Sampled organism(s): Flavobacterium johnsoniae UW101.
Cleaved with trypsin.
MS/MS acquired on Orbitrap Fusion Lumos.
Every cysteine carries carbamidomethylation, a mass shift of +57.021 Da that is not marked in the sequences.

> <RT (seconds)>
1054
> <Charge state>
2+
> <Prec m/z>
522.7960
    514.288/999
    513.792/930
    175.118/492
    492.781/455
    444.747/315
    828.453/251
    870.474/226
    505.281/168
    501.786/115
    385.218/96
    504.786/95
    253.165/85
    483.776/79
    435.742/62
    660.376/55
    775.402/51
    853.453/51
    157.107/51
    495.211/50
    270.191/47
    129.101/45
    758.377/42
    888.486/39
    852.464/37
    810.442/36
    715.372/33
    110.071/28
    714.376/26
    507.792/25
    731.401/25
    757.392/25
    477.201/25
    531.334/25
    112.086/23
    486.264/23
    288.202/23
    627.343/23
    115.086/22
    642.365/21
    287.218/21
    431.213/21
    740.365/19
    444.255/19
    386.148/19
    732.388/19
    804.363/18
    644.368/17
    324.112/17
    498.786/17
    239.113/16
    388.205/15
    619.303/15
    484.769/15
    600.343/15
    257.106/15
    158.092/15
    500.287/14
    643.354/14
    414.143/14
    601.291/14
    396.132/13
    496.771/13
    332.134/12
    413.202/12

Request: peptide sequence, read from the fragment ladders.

The precursor, m/z 522.7960 with charge state 2+, has neutral mass 1043.577 Da.

We read the y series from the C-terminus, starting from water plus a proton (19.018):
y1 175.118: +156.100 = R
y? 531.334: +356.216 = an unresolved gap
y? 660.376: +129.042 = E
y? 775.402: +115.026 = D
Remaining mass between the last y ion and MH+: 269.18 = maybe L/I + R; order not shown

Series: b; read from: N-terminus; start: a proton (1.007):
b2 270.191: +269.184 = maybe L/I + R; order not shown
b3 385.218: +115.027 = D
b5 627.343: +242.125 = maybe E + L/I, or K + N; order not shown
b6 714.376: +87.033 = S
b7 870.474: +156.098 = R
Difference between MH+ less water and the last b ion: 156.10 = R

Joining the ladders at b 627.343 and y 531.334: 113.08 = L/I

Result: <gap 269.184>DELSRR, incomplete where a mass is shown. Mass does not tell L from I, so L stands for either.

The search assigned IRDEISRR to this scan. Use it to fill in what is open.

269.184 Da is IR, whose residues add up to 269.185.
The whole peptide comes to 1043.584 Da, against 1043.577 measured.

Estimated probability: 0.99
Ions assigned:
112.086	immonium R-NH3
157.107	y1-H2O
158.092	y1-NH3
175.118	y1
253.165	b2-NH3
270.191	b2
385.218	b3
388.205	y6²⁺
435.742	b7²⁺
486.264	internal-EISR
513.792	p-H2O²⁺
514.288	p-NH3²⁺
531.334	y4
627.343	b5
642.365	y5-H2O
643.354	y5-NH3
660.376	y5
714.376	b6
757.392	y6-H2O
758.377	y6-NH3
775.402	y6
852.464	b7-H2O
853.453	b7-NH3
870.474	b7